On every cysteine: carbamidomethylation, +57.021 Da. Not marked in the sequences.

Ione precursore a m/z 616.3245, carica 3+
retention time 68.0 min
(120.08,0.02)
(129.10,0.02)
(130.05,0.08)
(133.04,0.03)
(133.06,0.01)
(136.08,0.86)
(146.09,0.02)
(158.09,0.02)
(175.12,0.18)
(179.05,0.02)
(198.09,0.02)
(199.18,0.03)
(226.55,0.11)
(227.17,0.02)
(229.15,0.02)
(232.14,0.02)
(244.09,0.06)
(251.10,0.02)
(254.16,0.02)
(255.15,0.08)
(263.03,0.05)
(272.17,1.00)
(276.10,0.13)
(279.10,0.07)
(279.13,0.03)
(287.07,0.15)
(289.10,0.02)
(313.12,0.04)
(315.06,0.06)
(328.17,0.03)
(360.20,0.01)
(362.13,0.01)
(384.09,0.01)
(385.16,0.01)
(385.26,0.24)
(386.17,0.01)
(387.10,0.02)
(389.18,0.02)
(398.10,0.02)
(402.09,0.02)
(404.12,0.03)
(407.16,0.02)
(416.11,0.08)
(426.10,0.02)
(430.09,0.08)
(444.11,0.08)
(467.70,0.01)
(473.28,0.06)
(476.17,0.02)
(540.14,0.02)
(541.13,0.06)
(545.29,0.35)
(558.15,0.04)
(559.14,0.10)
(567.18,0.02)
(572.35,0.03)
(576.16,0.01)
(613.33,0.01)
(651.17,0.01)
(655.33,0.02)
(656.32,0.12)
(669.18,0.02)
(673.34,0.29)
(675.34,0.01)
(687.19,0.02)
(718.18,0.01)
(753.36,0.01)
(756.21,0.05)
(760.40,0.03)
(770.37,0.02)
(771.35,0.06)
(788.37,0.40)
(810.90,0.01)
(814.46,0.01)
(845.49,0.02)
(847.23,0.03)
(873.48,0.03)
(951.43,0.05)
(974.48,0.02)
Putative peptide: LIDRDFICNQVLQGR (prob. 0.90)
Chemical formula: C79H131N25O24S
Matched intensity: 10%
Cleavages seen: 11 of 14
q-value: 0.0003
Taxon: Fervidobacterium changbaicum
Precursor neutral mass: 1845.952 Da
Termini: one end was not made by the enzyme
Order not fixed by the main ion series: D3-R4, N9-Q10
Assigned peaks:
* 175.12 = y1
* 232.14 = y2
* 360.20 = y3
* 473.28 = y4
* 572.35 = y5
* 814.46 = y7
* 974.48 = y8
* 675.34 = y11++
* 810.90 = y13++
* 227.17 = b2
* 613.33 = b5
* 760.40 = b6
* 873.48 = b7
* 158.09 = y1-NH3
* 199.18 = a2
* 845.49 = a7
* 120.08 = imm F
* 133.04 = imm C(cam)

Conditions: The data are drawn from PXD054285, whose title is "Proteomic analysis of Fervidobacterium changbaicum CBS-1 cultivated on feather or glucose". Organism of origin: Fervidobacterium changbaicum. Sample details: strain: CBS-1; genome: CP026721. The digestion used trypsin. The measurements were made on Orbitrap Exploris 480.